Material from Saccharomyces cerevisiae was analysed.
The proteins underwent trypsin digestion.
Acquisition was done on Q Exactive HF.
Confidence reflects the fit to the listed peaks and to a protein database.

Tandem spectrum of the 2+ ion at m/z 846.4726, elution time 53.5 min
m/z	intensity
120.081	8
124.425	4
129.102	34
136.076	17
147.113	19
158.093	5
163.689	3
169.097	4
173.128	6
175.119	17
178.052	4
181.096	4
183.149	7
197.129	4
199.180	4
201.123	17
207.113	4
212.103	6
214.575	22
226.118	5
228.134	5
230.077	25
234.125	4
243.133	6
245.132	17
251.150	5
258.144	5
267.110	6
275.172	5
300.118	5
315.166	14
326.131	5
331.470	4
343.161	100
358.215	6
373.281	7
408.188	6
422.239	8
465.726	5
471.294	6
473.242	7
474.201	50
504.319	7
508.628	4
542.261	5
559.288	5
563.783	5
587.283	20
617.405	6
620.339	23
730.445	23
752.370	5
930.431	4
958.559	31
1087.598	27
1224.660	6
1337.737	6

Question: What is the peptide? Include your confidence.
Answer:
1. KEPIHEIDTELVLR: 99%

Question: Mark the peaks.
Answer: 158.09 = y_1-NH3, 175.12 = y_1, 258.14 = b_2, 473.24 = b_8-NH3++, 730.45 = y_6, 958.56 = y_8, 1087.60 = y_9, 1224.66 = y_10, 1337.74 = y_11

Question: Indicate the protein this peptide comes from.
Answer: Flap endonuclease 1 (RAD27, P26793), residues 199 to 212.

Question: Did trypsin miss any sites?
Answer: Missed sites: 1, after K1.